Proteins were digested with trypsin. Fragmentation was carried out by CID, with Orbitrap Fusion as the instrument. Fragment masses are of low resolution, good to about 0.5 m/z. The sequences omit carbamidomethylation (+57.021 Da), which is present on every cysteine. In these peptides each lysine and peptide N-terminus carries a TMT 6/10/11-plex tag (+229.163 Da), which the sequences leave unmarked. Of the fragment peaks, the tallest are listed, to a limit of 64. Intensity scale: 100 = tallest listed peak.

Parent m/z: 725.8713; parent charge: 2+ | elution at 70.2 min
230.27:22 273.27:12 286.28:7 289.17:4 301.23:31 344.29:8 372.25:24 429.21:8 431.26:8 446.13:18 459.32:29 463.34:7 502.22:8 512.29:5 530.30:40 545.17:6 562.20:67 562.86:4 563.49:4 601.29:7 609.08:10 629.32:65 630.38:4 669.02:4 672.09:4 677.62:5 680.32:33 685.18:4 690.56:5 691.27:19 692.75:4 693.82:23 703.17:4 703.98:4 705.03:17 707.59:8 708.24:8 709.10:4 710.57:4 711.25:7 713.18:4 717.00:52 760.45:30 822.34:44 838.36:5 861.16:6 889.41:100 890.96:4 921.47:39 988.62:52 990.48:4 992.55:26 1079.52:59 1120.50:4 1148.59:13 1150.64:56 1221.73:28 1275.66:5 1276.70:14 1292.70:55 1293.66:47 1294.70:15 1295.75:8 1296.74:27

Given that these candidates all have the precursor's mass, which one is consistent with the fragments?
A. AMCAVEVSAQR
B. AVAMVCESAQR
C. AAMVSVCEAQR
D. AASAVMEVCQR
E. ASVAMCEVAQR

Candidate D, AASAVMEVCQR. Ion types: b and y; matched: 6 for A, 6 for B, 6 for C, 18 for D and 4 for E.

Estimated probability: 99%
Explained peaks: 889.41 = b7 | 562.20 = y4 | 629.32 = b5 | 1079.52 = y9 | 1150.64 = y10 | 717.00 = parent-H2O++ | 988.62 = b8 | 822.34 = y6 | 530.30 = b4 | 921.47 = y7 | 301.23 = b1 | 760.45 = b6 | 459.32 = b3 | 992.55 = y8 | 372.25 = b2 | 691.27 = y5 | 446.13 = y3-NH3 | 1276.70 = b10 | 1148.59 = b9 | 273.27 = a1 | 502.22 = a4 | 431.26 = a3 | 344.29 = a2 | 286.28 = y2-NH3 | 463.34 = y3 | 512.29 = b4-H2O | 630.38 = b5 iso1 | 1120.50 = a9